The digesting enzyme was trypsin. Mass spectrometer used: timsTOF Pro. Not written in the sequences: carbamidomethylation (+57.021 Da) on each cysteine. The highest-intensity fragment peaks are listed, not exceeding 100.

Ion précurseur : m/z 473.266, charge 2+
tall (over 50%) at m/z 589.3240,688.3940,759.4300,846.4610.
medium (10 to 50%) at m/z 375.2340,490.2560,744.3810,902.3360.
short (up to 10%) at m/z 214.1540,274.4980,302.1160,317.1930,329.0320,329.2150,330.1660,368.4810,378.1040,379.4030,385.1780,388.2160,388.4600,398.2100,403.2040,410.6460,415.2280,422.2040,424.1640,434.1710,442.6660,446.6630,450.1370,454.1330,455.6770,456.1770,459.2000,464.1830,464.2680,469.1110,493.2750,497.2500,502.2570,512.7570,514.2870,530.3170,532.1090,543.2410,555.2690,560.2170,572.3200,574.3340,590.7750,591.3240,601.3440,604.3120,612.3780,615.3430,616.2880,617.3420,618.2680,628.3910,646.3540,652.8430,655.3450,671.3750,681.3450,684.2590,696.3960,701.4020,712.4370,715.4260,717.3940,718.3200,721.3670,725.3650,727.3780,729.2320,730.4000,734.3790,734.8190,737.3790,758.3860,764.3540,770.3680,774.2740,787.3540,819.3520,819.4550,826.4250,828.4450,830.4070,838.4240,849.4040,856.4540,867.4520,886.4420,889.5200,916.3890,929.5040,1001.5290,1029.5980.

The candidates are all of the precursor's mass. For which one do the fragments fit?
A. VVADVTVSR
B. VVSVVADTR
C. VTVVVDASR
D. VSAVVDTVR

VSAVVDTVR, listed as D.

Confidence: 99%
Fragment ions: y(8) (846.4610) | y(7) (759.4300) | y(5) (589.3240) | y(6) (688.3940) | y(4) (490.2560) | y(3) (375.2340) | y(8)-H2O (828.4450) | y(6)-NH3 (671.3750) | prec-H2O++ (464.2680)